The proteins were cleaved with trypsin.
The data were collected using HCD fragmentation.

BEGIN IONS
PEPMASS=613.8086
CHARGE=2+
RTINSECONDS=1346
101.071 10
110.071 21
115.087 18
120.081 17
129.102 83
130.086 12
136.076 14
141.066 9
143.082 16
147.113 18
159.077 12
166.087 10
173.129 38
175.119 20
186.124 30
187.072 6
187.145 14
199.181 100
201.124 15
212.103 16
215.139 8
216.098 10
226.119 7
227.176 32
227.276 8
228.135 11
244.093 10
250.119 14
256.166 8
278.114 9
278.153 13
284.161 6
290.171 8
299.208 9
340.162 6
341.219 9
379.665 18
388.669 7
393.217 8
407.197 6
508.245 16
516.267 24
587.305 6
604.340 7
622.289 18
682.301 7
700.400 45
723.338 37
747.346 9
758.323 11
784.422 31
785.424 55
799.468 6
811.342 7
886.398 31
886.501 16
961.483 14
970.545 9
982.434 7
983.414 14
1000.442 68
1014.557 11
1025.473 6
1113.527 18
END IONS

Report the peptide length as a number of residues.
10 residues long.

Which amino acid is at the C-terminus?
Lysine (K)

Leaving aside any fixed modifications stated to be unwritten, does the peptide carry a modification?
No, none.

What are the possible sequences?
ILNYTNTEMK (secure, 99%)

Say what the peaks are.
- 199.18: a_2
- 129.10: y_1-H2O
- 1000.44: y_8
- 723.34: y_6
- 227.18: b_2
- 886.40: y_7
- 1113.53: y_9
- 147.11: y_1
- 622.29: y_5
- 508.25: y_4
- 136.08: Imm-Y
- 983.41: y_8-NH3
- 278.15: y_2
- 130.09: y_1-NH3
- 341.22: b_3
- 982.43: y_8-H2O
- 407.20: y_3

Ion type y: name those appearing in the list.
y1, y2, y3, y4, y5, y6, y7, y8 and y9.

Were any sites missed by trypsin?
No.

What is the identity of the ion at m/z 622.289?
The ion y_5 accounts for m/z 622.289: the last 5 residues (NTEMK), charge 1+.